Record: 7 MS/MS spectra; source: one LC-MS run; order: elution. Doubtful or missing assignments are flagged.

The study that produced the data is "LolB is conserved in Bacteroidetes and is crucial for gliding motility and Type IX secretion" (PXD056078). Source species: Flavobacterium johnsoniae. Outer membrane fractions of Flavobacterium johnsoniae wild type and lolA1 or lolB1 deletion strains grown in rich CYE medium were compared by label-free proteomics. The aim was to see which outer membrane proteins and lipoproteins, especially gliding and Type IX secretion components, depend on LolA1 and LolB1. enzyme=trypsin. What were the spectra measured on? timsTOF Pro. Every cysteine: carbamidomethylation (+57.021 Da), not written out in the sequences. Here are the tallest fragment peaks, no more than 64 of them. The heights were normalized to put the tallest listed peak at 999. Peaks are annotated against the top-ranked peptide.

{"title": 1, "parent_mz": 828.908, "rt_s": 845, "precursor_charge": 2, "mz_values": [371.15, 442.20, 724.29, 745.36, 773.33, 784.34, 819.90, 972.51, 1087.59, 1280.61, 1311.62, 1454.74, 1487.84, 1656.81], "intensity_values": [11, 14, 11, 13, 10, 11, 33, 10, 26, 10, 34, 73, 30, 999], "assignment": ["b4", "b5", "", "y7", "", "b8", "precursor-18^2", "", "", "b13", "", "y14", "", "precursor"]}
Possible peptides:
- DSPAAENVKPAAEETK, probability 90%
PTMs: none
Explained intensity: 91%
Order not fixed by the main ion series: D1-S2, P3-A4, E6-V8, P10-E13, E14-K16

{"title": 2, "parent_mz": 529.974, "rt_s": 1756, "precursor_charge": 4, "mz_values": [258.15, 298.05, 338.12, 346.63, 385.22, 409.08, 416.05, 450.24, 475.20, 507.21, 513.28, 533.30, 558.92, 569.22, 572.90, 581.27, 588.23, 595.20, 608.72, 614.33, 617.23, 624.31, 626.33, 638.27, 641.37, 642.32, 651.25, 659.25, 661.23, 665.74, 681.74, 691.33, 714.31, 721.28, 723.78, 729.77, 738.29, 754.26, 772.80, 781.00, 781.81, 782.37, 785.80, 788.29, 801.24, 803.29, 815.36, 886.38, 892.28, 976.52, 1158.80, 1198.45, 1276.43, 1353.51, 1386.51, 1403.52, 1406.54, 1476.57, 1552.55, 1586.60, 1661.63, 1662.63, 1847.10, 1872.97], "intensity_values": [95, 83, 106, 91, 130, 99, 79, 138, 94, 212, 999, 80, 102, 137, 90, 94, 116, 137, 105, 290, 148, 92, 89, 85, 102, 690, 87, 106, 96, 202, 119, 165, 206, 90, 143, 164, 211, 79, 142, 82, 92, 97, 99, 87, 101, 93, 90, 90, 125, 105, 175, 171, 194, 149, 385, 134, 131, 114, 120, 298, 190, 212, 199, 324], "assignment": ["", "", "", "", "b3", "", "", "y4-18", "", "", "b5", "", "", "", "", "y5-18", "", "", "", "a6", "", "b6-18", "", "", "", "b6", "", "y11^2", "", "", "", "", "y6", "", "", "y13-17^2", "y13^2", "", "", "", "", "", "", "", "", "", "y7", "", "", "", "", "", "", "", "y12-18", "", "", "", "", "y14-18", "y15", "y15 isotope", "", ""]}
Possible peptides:
- RIDAGEASTFESTDMTGYK + a calcium ion in place of two protons (+37.947 Da) (site open), probability 40%

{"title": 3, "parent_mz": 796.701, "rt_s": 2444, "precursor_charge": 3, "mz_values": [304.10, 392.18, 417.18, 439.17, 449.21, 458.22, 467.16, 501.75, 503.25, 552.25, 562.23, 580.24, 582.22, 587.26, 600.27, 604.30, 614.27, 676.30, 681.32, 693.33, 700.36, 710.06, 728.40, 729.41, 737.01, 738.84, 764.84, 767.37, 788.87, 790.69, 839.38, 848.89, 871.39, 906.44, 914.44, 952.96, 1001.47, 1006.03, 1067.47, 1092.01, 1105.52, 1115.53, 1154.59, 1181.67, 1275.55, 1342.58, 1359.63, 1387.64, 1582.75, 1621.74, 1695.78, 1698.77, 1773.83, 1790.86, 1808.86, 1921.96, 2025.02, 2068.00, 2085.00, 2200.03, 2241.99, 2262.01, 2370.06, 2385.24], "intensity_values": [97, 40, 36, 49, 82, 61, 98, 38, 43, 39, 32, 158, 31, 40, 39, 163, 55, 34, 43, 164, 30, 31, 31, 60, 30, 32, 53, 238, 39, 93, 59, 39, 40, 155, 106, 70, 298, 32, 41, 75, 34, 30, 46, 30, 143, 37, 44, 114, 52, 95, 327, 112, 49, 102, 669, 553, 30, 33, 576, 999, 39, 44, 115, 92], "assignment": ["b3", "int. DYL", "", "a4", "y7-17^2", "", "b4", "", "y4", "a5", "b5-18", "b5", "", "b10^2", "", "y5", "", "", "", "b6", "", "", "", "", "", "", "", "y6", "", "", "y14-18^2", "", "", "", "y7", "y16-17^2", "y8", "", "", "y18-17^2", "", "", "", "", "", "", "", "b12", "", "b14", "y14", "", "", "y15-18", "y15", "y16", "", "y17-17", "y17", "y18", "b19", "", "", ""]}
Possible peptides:
- GMDYLINDHNTLSFYTNQNK, probability 99%
PTMs: none
Explained intensity: 74%
Order not fixed by the main ion series: G1-M2, N7-N10, T11-L12, N17-N19

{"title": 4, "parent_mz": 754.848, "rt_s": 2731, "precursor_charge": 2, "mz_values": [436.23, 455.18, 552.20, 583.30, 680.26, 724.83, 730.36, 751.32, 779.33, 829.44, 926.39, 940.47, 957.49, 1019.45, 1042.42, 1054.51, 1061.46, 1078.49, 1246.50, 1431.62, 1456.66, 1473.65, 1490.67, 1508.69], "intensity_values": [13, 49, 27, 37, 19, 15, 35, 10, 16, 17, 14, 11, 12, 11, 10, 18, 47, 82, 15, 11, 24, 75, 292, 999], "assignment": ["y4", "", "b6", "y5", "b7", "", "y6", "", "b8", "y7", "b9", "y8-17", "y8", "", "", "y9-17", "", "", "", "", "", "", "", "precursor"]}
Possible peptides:
- GVADANQVFFGFGR with an aluminium ion in place of three protons (+23.958 Da); the site is not settled, probability 40%

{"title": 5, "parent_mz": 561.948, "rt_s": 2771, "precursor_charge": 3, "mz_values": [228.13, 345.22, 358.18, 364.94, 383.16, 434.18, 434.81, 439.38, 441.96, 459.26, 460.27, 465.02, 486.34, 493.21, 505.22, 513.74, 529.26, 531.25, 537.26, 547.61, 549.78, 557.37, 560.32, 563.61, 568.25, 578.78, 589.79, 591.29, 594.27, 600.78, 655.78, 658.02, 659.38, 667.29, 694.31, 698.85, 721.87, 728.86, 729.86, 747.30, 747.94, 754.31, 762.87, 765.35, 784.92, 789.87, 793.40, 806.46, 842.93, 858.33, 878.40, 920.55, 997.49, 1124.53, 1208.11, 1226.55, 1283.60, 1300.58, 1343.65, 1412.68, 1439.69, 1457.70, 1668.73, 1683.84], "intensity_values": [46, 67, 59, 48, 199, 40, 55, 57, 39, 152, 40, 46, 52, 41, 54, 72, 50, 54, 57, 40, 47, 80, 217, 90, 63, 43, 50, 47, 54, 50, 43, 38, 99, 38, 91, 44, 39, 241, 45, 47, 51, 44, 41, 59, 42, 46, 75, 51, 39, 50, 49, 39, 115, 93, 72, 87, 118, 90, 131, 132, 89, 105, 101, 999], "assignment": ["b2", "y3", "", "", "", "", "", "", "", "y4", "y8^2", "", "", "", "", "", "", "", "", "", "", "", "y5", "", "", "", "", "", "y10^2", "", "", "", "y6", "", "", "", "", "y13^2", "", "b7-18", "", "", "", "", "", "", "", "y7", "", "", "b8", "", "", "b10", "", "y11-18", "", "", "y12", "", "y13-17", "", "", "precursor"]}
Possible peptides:
- VQLVGDDLFVTNVAR + a calcium ion in place of two protons (+37.947 Da) (site open), probability 90%

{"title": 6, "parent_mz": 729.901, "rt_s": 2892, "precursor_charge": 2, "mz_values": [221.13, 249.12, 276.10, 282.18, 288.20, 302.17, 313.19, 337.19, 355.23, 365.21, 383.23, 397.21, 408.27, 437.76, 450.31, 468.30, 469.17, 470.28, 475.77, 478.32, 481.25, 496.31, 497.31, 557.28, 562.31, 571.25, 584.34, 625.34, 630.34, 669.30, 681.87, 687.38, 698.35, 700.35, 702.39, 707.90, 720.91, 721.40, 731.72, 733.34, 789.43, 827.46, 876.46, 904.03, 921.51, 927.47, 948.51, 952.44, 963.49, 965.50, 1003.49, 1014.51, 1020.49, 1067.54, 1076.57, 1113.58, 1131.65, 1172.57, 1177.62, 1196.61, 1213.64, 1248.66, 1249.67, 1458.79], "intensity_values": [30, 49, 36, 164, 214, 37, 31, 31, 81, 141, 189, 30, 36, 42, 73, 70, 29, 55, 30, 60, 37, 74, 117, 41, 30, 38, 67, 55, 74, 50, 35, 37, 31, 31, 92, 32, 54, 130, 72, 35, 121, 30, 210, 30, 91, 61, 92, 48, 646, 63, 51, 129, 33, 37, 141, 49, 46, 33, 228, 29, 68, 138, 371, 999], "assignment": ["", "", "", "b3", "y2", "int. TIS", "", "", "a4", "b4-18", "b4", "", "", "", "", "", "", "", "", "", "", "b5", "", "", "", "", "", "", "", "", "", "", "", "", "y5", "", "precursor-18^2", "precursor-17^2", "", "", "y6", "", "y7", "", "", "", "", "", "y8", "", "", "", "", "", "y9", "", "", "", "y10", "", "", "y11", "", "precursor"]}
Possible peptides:
- PIATISSSWLDIR, probability 99%
PTMs: none
Explained intensity: 58%
Order not fixed by the main ion series: P1-I2, W9-D11, I12-R13

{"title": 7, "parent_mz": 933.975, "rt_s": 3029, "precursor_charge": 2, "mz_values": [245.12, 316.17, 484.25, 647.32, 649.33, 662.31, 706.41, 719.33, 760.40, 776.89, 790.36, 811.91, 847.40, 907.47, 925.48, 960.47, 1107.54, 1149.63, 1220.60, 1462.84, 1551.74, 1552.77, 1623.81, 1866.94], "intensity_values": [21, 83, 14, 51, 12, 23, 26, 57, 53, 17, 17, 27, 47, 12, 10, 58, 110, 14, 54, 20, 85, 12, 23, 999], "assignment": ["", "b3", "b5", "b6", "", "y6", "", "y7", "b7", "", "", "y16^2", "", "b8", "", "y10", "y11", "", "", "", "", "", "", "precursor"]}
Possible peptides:
- PFAPAYIFLGAGAENSNK, probability 99%
PTMs: none
Explained intensity: 81%
Order not fixed by the main ion series: P1-F2, P4-A5, L9-A11, A13-K18